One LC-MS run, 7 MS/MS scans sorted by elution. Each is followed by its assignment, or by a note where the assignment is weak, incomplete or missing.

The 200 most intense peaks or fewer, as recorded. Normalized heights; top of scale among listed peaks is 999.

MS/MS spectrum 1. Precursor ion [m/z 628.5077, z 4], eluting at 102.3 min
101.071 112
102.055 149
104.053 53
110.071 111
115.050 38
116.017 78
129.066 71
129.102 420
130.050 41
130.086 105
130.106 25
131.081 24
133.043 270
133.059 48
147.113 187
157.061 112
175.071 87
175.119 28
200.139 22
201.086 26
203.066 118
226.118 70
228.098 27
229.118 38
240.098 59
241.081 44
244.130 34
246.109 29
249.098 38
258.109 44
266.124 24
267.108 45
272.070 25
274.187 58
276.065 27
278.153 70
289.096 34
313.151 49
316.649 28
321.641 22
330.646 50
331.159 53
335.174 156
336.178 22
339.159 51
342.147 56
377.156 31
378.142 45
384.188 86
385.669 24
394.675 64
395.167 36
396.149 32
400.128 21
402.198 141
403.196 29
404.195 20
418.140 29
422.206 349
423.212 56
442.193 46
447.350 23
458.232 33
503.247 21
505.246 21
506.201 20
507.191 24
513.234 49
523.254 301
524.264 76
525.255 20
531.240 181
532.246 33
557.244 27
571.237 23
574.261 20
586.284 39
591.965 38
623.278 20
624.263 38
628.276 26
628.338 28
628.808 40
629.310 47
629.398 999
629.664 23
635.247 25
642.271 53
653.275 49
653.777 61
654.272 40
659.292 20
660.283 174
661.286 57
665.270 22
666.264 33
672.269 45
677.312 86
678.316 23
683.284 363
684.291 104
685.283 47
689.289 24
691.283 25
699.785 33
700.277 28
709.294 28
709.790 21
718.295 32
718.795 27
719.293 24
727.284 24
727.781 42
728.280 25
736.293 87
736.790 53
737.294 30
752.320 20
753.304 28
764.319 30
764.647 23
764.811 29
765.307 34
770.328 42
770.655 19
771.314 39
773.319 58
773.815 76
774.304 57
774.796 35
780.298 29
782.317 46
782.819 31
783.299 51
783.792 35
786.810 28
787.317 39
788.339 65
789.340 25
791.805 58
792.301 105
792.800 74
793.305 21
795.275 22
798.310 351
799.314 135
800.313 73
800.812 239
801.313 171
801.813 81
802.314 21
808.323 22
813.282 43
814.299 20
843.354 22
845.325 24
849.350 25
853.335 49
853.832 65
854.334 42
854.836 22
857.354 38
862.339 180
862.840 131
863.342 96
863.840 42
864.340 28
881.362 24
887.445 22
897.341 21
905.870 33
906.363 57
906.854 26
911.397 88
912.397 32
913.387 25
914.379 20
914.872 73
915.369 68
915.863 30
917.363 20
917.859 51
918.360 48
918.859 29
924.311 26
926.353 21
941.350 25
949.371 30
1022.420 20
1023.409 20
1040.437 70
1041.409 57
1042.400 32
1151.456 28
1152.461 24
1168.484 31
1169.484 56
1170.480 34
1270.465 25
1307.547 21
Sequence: SDKAEEQC(cam)QEHQ(deam)ELDC(cam)TSGMK
Probability: 0.90
Other possibilities: SDKAEEQC(cam)Q(deam)EHQELDC(cam)TSGMK, 0.05
Precursor error: +0.8 ppm
Interpreted peaks, taking the likeliest candidate: y1 (147.113), y2 (278.153), y3 (335.174), y4 (422.206), y5 (523.254), y6 (683.284), y6^2 (342.147), y7 (798.310), y8 (911.397), y9 (1040.437), y10 (1169.484), y11^2 (653.777), y12^2 (718.295), y13^2 (782.317), y14^2 (862.339), b2 (203.066), b3 (331.159), b4 (402.198), b5 (531.240), b5^2 (266.124), b6 (660.283), b6^2 (330.646), b7 (788.339), b7^2 (394.675), b12^2 (736.293), b13^2 (800.812), b14^2 (857.354), b15^2 (914.872), y1-H2O (129.102), y1-NH3 (130.086), y4-H2O (404.195), y5-H2O (505.246), y6-H2O (665.270), y6-NH3 (666.264), y7-H2O (780.298), y9-H2O (1022.420), y9-NH3 (1023.409), y12-H2O^2 (709.294), y13-H2O^2 (773.319), y13-NH3^2 (773.815), y14-H2O^2 (853.335), y14-NH3^2 (853.832), y15-H2O^2 (917.363), y15-NH3^2 (917.859), b3-H2O (313.151), b4-H2O (384.188), b5-H2O (513.234), b6-H2O (642.271), b6-H2O^2 (321.641), b7-NH3 (771.314), b7-H2O^2 (385.669), b12-H2O^2 (727.284), b12-NH3^2 (727.781), b13-H2O^2 (791.805), b13-NH3^2 (792.301), b15-H2O^2 (905.870), b15-NH3^2 (906.363), a2 (175.071), a5 (503.247), int(KA) (200.139), int(AE) (201.086), int(TSG-H2O) (228.098), int(LD) (229.118), int(EQ-H2O) (240.098), int(DK) (244.130), int(TSG) (246.109), int(EH-H2O) (249.098), int(EQ) (258.109), int(EH) (267.108), int(DC(cam)) (276.065), int(QC(cam)) (289.096), int(QEH-H2O) (377.156), int(EHQ(deam)-H2O) (378.142), int(QEH) (395.167), int(EHQ(deam)) (396.149), int(EQC(cam)-H2O) (400.128), int(EQC(cam)) (418.140), Imm-Q (101.071), Imm-E (102.055), Imm-M (104.053), Imm-H (110.071), Imm-C(cam) (133.043), y1-H2O+i (130.106), y3+i (336.178), y4+i (423.212), b5+i (532.246), b6+i (661.286), y6+i (684.291), y12-H2O^2+i (709.790), y12^2+i (718.795), y12^2+2i (719.293), b12-NH3^2+i (728.280), b12^2+i (736.790), b12^2+2i (737.294), y13^2+i (782.819), b7+i (789.340), b13-NH3^2+i (792.800), b13-NH3^2+2i (793.305), y7+i (799.314), y7+2i (800.313), b13^2+i (801.313), b13^2+2i (801.813), b13^2+3i (802.314), y14-NH3^2+i (854.334), y14-NH3^2+2i (854.836), y14^2+i (862.840), y14^2+2i (863.342), y14^2+3i (863.840), y8+i (912.397), b15^2+i (915.369), b15^2+2i (915.863), y15-NH3^2+i (918.360), y15-NH3^2+2i (918.859), y10+i (1170.480)

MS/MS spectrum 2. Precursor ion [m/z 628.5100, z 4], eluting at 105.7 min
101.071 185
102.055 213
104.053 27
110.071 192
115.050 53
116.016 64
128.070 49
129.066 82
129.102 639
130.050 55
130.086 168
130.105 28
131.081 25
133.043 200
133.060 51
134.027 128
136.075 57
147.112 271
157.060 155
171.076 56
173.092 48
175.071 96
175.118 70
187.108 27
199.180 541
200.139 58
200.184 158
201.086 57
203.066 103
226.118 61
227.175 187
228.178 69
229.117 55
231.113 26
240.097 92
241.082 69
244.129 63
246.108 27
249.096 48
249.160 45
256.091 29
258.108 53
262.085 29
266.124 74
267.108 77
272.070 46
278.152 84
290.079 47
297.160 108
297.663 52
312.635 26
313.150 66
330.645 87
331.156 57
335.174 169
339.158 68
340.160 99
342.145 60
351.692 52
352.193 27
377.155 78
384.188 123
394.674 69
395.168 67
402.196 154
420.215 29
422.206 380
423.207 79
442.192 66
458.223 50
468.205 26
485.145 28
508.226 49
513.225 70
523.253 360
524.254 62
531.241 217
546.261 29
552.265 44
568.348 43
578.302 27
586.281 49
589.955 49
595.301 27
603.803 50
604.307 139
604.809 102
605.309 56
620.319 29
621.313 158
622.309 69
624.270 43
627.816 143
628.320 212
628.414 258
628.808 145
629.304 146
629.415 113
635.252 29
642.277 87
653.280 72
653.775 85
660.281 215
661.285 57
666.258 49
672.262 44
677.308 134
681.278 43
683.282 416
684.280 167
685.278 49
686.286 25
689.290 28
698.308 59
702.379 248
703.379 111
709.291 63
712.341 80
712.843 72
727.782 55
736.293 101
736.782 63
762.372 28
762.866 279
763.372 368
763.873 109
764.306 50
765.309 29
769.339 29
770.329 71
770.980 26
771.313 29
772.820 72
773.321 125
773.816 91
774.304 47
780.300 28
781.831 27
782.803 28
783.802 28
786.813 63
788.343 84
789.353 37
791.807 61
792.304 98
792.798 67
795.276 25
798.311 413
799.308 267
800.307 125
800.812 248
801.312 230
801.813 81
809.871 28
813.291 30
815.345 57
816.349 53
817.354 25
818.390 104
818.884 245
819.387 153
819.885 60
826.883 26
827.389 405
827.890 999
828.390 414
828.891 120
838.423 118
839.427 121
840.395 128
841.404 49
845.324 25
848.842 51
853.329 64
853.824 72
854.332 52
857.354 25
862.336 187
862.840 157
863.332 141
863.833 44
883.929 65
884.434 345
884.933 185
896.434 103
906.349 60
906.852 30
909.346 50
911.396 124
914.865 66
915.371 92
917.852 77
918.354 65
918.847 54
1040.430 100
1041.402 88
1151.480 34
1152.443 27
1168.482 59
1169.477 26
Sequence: SDKAEEQC(cam)Q(deam)EHQELDC(cam)TSGMK
Probability: 0.80
Other possibilities: SDKAEEQC(cam)QEHQ(deam)ELDC(cam)TSGMK, 0.20
Interpreted peaks, taking the likeliest candidate: y1 (147.112), y2 (278.152), y3 (335.174), y4 (422.206), y5 (523.253), y6 (683.282), y6^2 (342.145), y7 (798.311), y8 (911.396), y9 (1040.430), y10 (1168.482), y11^2 (653.280), y14^2 (862.336), b2 (203.066), b3 (331.156), b4 (402.196), b5 (531.241), b5^2 (266.124), b6 (660.281), b6^2 (330.645), b7 (788.343), b7^2 (394.674), b11^2 (672.262), b12^2 (736.293), b13^2 (800.812), b14^2 (857.354), b15^2 (914.865), y1-H2O (129.102), y1-NH3 (130.086), y6-NH3 (666.258), y7-H2O (780.300), y10-NH3 (1151.480), y12-NH3^2 (709.291), y13-H2O^2 (773.321), y14-H2O^2 (853.329), y15-NH3^2 (917.852), b3-H2O (313.150), b4-H2O (384.188), b5-H2O (513.225), b6-H2O (642.277), b12-NH3^2 (727.782), b13-H2O^2 (791.807), b13-NH3^2 (792.304), b14-NH3^2 (848.842), b15-NH3^2 (906.349), a2 (175.071), int(AE-CO) (173.092), int(KA) (200.139), int(AE) (201.086), int(LD) (229.117), int(EQ-H2O) (240.097), int(DK) (244.129), int(TSG) (246.108), int(EH-H2O) (249.096), int(EQ) (258.108), int(C(cam)T) (262.085), int(EH) (267.108), int(C(cam)Q(deam)) (290.079), int(EHQ-H2O) (377.155), int(EHQ) (395.168), int(KAEE) (458.223), Imm-Q (101.071), Imm-E (102.055), Imm-M (104.053), Imm-H (110.071), Imm-C(cam) (133.043), y1-H2O+i (130.105), y4+i (423.207), y5+i (524.254), y11^2+i (653.775), b6+i (661.285), y6+i (684.280), y6+2i (685.278), y6+3i (686.286), y13-H2O^2+i (773.816), y7+i (799.308), y7+2i (800.307), b13^2+i (801.312), b13^2+2i (801.813), y14-H2O^2+i (853.824), y14-H2O^2+2i (854.332), y14^2+i (862.840), b15-NH3^2+i (906.852), b15^2+i (915.371), y15-NH3^2+i (918.354), y10+i (1169.477)

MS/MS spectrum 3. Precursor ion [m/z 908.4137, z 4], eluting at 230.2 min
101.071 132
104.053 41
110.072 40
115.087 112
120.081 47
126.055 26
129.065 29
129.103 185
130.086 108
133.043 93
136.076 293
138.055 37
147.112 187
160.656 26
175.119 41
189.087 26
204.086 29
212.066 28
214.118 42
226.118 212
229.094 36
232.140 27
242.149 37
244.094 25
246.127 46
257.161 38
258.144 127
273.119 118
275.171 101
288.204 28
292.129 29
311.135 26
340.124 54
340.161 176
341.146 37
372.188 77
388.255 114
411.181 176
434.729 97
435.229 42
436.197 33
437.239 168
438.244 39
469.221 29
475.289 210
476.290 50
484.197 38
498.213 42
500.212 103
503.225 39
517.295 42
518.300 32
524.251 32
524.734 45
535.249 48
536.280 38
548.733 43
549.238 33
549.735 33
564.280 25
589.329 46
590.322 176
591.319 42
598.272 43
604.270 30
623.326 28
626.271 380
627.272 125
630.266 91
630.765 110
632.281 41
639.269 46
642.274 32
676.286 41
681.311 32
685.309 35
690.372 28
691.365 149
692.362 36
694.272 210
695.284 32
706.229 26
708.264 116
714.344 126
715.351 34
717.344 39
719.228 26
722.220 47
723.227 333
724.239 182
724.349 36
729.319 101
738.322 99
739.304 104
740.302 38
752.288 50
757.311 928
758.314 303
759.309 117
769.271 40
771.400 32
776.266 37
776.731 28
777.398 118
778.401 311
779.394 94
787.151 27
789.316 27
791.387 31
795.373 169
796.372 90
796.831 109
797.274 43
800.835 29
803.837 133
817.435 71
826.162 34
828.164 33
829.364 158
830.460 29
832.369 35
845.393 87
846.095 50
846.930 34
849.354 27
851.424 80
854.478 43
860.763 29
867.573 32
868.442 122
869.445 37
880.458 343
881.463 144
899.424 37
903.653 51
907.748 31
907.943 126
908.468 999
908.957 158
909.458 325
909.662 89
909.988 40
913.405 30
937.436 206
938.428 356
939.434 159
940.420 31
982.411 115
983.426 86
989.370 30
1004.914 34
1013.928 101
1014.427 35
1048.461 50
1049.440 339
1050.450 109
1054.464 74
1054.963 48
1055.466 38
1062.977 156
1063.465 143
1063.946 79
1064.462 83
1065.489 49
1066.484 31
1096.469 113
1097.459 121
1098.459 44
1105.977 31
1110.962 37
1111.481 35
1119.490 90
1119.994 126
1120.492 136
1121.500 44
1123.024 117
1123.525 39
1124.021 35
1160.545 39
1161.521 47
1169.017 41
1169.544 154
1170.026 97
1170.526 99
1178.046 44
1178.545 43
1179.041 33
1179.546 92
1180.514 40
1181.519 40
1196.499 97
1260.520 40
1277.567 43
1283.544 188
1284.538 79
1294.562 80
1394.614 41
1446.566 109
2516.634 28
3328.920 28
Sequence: C(cam)IHSGAMPQNYQDSLGHEVIVN(deam)NQC(cam)STNSLQK
Probability: 0.35
Other possibilities: C(cam)IHSGAMPQNYQDSLGHEVIVNN(deam)QC(cam)STNSLQK, 0.30; C(cam)IHSGAMPQNYQDSLGHEVIVNNQC(cam)STN(deam)SLQK, 0.20; C(cam)IHSGAMPQNYQ(deam)DSLGHEVIVNNQC(cam)STNSLQK, 0.10
Interpreted peaks, taking the likeliest candidate: y1 (147.112), y2 (275.171), y3 (388.255), y4 (475.289), y5 (589.329), y6 (690.372), y7 (777.398), y8 (937.436), y8^2 (469.221), y9 (1065.489), y10 (1179.546), y11 (1294.562), y21^3 (791.387), b3 (411.181), b4 (498.213), b6 (626.271), b7 (757.311), b9 (982.411), b10 (1096.469), b10^2 (548.733), b11^2 (630.266), b19^2 (1062.977), b20^2 (1119.490), b21^2 (1169.017), y1-H2O (129.103), y1-NH3 (130.086), y2-H2O (257.161), y2-NH3 (258.144), y9-NH3 (1048.461), y9-H2O^2 (524.251), y9-NH3^2 (524.734), y10-H2O (1161.521), y11-NH3^2 (639.269), y21-NH3^2 (1178.046), b7-H2O (739.304), b18-NH3^2 (1004.914), b19-NH3^2 (1054.464), b21-NH3^2 (1160.545), a1 (133.043), a2 (246.127), a6 (598.272), a7 (729.319), int(PQN) (340.161), int(PQNY) (503.225), Imm-Q (101.071), Imm-M (104.053), Imm-H (110.072), Imm-Y (136.076), y4+i (476.290), b10^2+i (549.238), b10^2+2i (549.735), b6+i (627.272), b11^2+i (630.765), b7-H2O+i (740.302), b7+i (758.314), b19-NH3^2+i (1054.963), b19-NH3^2+2i (1055.466), y9+i (1066.484), b20^2+i (1119.994), b20^2+2i (1120.492), y21-NH3^2+i (1178.545), y21-NH3^2+2i (1179.041)

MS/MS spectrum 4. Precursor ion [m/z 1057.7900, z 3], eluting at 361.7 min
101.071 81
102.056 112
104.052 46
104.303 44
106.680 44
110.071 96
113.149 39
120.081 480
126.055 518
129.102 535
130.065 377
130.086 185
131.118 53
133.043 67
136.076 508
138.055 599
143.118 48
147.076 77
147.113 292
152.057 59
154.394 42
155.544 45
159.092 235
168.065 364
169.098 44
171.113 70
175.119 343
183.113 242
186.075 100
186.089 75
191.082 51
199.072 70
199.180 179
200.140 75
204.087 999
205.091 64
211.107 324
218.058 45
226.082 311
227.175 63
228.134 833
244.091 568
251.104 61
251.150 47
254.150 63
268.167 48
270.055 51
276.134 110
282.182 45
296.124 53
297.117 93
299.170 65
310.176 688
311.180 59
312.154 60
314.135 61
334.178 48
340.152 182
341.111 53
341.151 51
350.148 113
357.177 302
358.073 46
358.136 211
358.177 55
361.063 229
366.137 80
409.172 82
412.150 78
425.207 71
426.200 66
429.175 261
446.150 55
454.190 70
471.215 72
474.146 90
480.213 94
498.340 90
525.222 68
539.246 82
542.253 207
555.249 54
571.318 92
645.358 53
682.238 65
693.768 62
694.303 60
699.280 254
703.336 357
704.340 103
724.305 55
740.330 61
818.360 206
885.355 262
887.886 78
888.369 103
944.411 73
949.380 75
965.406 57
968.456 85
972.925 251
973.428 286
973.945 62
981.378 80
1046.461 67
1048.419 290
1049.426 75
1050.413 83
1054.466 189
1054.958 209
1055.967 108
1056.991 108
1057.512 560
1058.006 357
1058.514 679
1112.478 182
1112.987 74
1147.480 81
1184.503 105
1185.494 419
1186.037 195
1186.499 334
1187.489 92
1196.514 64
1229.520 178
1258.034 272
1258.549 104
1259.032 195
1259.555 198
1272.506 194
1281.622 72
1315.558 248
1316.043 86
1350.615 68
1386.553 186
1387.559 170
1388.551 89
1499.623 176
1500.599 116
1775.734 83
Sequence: INENADGSFDYGLFQ(deam)INSHYWC(cam)NDYK
Probability: 0.90
Other possibilities: INENADGSFDYGLFQINSHYWC(cam)NDYK picked at isotope +1, 0.05
Precursor error: +4.1 ppm
Interpreted peaks, taking the likeliest candidate: y1 (147.113), y2 (310.176), y3 (425.207), y4 (539.246), y5 (699.280), y5^2 (350.148), y6 (885.355), y7 (1048.419), y8 (1185.494), y9 (1272.506), y10 (1386.553), y10^2 (693.768), y11 (1499.623), y13 (1775.734), y13^2 (888.369), y17^2 (1112.478), y19^2 (1229.520), y20^2 (1258.034), y21^2 (1315.558), b2 (228.134), b3 (357.177), b4 (471.215), b5 (542.253), y1-H2O (129.102), y1-NH3 (130.086), y2-NH3^2 (147.076), y5-NH3 (682.238), y16-NH3^2 (1046.461), b2-NH3 (211.107), b3-NH3 (340.152), b4-NH3 (454.190), b5-NH3 (525.222), a2 (200.140), int(GL-CO) (143.118), int(GL) (171.113), int(NA) (186.089), int(NE-H2O) (226.082), int(NE) (244.091), int(YGL) (334.178), int(NEN) (358.136), int(NENA) (429.175), Imm-E (102.056), Imm-H (110.071), Imm-F (120.081), Imm-C(cam) (133.043), Imm-Y (136.076), Imm-W (159.092), y2+i (311.180), b3+i (358.177), y7+i (1049.426), y17^2+i (1112.987), y8+i (1186.499), y10+i (1387.559), y10+2i (1388.551)

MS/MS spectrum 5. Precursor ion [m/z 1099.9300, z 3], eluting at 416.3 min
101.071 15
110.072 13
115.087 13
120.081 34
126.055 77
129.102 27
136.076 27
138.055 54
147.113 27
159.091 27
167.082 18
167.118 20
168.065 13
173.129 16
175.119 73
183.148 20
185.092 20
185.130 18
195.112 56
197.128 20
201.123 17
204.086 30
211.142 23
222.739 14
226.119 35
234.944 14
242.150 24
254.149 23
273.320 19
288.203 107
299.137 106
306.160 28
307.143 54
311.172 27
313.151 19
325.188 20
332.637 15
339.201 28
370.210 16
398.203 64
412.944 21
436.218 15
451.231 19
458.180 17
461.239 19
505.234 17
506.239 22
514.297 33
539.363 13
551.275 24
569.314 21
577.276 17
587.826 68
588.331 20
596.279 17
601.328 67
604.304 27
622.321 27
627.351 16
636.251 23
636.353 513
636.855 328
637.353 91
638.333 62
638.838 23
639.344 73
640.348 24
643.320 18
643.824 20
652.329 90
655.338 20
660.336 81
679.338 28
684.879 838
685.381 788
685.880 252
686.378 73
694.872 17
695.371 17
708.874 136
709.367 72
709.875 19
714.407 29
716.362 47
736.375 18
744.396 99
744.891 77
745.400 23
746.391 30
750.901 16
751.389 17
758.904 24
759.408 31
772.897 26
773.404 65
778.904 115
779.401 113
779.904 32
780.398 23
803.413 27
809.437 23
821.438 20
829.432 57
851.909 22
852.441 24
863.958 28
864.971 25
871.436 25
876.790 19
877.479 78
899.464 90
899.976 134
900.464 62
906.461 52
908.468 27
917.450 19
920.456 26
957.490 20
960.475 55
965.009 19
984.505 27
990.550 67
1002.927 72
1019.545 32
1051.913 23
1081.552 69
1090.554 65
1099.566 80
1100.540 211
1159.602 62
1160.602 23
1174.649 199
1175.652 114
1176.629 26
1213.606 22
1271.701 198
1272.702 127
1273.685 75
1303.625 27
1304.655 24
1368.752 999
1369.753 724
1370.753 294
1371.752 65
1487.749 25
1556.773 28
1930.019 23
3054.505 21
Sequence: AGLPSNVGLWGHQGGILASLPPPSLYLSPELR picked at isotope +1
Probability: 0.90
Interpreted peaks: y1 (175.119), y2 (288.203), y4 (514.297), y5 (601.328), y6 (714.407), y7 (877.479), y8 (990.550), y10 (1174.649), y10^2 (587.826), y11 (1271.701), y11^2 (636.353), y12 (1368.752), y12^2 (684.879), b3 (242.150), b4 (339.201), b7 (639.344), b9 (809.437), b15^2 (716.362), b16^2 (772.897), b17^2 (829.432), b19^2 (908.468), b20^2 (965.009), y11-H2O^2 (627.351), b7-NH3 (622.321), b8-NH3 (679.338), b19-H2O^2 (899.464), b19-NH3^2 (899.976), a2 (101.071), int(PS-H2O) (167.082), int(PP-CO) (167.118), int(SL-CO) (173.129), int(LP-CO) (183.148), int(PS) (185.092), int(LA) (185.130), int(PP) (195.112), int(SL) (201.123), int(LP) (211.142), int(PSNV) (398.203), int(PSLY) (461.239), Imm-H (110.072), Imm-Y (136.076), Imm-W (159.091), y10^2+i (588.331), y11^2+i (636.855), y11^2+2i (637.353), b7+i (640.348), y12^2+i (685.381), y12^2+2i (685.880), y12^2+3i (686.378), b16^2+i (773.404), y10+i (1175.652), y11+i (1272.702), y12+i (1369.753), y12+2i (1370.753), y12+3i (1371.752)

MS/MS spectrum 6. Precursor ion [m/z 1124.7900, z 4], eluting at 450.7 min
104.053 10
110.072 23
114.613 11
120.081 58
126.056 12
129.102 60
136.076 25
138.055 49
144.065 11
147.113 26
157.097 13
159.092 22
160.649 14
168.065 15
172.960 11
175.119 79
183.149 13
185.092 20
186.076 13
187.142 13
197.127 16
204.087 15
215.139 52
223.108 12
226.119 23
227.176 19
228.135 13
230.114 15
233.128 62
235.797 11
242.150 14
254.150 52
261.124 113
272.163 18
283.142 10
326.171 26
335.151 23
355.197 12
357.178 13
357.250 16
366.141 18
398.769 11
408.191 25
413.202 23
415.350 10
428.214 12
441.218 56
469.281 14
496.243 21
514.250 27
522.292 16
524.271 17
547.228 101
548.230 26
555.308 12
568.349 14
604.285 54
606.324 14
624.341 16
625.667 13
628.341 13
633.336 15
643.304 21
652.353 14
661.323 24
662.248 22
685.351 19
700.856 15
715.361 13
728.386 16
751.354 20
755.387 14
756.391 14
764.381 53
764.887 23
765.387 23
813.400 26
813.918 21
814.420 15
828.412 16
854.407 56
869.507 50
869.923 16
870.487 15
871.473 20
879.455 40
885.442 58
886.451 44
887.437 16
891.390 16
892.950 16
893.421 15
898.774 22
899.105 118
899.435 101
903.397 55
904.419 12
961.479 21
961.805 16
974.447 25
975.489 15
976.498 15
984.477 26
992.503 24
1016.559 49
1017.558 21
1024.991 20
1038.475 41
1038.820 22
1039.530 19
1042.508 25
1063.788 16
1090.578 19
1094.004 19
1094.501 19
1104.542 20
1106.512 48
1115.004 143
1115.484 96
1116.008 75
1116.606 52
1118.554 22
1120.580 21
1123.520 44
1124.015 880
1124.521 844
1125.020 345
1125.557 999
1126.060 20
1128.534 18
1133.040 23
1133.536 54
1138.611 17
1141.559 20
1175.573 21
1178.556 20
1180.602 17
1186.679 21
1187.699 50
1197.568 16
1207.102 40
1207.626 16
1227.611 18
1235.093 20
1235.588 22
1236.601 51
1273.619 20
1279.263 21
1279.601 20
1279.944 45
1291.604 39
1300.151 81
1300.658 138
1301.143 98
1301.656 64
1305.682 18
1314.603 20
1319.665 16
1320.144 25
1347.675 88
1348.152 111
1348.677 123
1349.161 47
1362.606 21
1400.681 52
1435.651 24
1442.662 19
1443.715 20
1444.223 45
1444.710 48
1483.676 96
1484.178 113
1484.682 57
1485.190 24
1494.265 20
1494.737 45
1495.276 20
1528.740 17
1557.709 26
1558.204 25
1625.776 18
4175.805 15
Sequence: SPIDTFPTDPIKESSWPQ(deam)GFGQLTQLGMEQHYELGEYIR
Probability: 0.55
Other possibilities: SPIDTFPTDPIKESSWPQGFGQLTQ(deam)LGMEQHYELGEYIR, 0.15; SPIDTFPTDPIKESSWPQGFGQLTQLGMEQ(deam)HYELGEYIR, 0.15
Interpreted peaks, taking the likeliest candidate: y1 (175.119), y7 (879.455), y8 (1042.508), y18^2 (1104.542), y19^2 (1133.040), y21^2 (1235.093), y23^2 (1348.152), y23^3 (899.105), y33^3 (1279.263), b2 (185.092), b4 (413.202), b5 (514.250), b6 (661.323), b9 (974.447), b14 (1528.740), y20-H2O^2 (1197.568), b5-H2O (496.243), b6-H2O (643.304), a2 (157.097), Imm-M (104.053), Imm-H (110.072), Imm-F (120.081), Imm-Y (136.076), Imm-W (159.092), y23^3+i (899.435), y19^2+i (1133.536), y21^2+i (1235.588), y33^3+i (1279.601), y33^3+2i (1279.944)

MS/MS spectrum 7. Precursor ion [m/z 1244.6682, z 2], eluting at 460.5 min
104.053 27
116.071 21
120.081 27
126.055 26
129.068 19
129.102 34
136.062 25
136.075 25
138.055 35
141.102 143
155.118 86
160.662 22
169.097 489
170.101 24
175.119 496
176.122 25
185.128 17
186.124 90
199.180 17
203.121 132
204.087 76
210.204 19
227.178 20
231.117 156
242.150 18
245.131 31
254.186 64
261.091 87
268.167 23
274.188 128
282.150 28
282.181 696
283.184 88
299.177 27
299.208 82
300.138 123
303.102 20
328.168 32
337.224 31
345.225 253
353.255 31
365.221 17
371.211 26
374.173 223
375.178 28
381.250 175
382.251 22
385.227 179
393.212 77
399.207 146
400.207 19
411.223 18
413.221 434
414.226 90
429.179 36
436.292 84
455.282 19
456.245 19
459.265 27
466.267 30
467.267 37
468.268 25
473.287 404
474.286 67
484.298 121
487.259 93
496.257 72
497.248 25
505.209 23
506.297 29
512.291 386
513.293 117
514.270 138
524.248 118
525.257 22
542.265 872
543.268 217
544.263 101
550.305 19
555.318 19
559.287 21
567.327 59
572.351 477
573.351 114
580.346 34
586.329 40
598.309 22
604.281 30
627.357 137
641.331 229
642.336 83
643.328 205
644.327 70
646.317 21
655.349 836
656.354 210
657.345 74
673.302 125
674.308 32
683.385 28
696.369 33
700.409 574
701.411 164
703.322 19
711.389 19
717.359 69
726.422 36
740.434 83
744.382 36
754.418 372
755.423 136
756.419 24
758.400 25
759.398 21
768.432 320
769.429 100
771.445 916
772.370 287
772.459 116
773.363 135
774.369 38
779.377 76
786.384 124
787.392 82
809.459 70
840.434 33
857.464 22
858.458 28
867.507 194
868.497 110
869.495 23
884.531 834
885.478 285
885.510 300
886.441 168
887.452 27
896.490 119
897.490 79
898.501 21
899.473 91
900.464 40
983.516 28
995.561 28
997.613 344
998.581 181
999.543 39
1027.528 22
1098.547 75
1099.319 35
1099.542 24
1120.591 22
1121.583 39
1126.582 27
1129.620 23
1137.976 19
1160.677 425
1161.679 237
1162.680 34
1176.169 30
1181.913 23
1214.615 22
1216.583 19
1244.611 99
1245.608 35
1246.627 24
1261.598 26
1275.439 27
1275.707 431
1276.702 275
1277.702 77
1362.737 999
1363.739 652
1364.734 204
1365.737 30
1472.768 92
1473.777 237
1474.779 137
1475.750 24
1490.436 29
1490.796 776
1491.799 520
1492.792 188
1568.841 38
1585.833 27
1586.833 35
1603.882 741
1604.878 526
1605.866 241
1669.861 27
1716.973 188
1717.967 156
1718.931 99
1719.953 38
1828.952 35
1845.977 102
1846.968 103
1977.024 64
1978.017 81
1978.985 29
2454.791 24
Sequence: VMPALMEILQSDYILAQVQAVR
Probability: 0.99
Precursor error: -0.4 ppm
Interpreted peaks: y1 (175.119), y2 (274.188), y3 (345.225), y4 (473.287), y5 (572.351), y6 (700.409), y7 (771.445), y8 (884.531), y9 (997.613), y10 (1160.677), y11 (1275.707), y12 (1362.737), y13 (1490.796), y14 (1603.882), y15 (1716.973), y17 (1977.024), y20^2 (1129.620), b2 (231.117), b3 (328.168), b4 (399.207), b5 (512.291), b6 (643.328), b7 (772.370), y5-NH3 (555.318), y6-NH3 (683.385), y7-NH3 (754.418), y8-NH3 (867.507), y13-H2O (1472.768), y13-NH3 (1473.777), y14-NH3 (1586.833), a2 (203.121), a4 (371.211), a5 (484.298), a7 (744.382), int(PA-CO) (141.102), int(PA) (169.097), int(AL) (185.128), int(LQ) (242.150), int(LM) (245.131), int(ME) (261.091), int(PAL) (282.181), int(MPA) (300.138), int(LME) (374.173), int(MPAL) (413.221), int(LMEI) (487.259), int(PALME) (542.265), int(PALMEI) (655.349), Imm-M (104.053), Imm-Y (136.075), int(PA)+i (170.101), y1+i (176.122), int(PAL)+i (283.184), int(LME)+i (375.178), b4+i (400.207), int(MPAL)+i (414.226), y4+i (474.286), b5+i (513.293), int(PALME)+i (543.268), y5+i (573.351), b6+i (644.327), int(PALMEI)+i (656.354), y6+i (701.411), y7-NH3+i (755.423), y10+i (1161.679), y10+2i (1162.680), y11+i (1276.702), y11+2i (1277.702), y12+i (1363.739), y12+2i (1364.734), y12+3i (1365.737), y13-NH3+i (1474.779), y13+i (1491.799), y13+2i (1492.792), y14+i (1604.878), y15+i (1717.967), y17+i (1978.017)

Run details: The material is from Homo sapiens. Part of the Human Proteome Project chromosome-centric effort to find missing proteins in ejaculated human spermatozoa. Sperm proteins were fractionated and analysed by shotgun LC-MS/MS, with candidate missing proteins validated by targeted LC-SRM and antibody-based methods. Recorded for this sample: material: ejaculated spermatozoa. enzyme=trypsin. Ion dissociation was performed by HCD.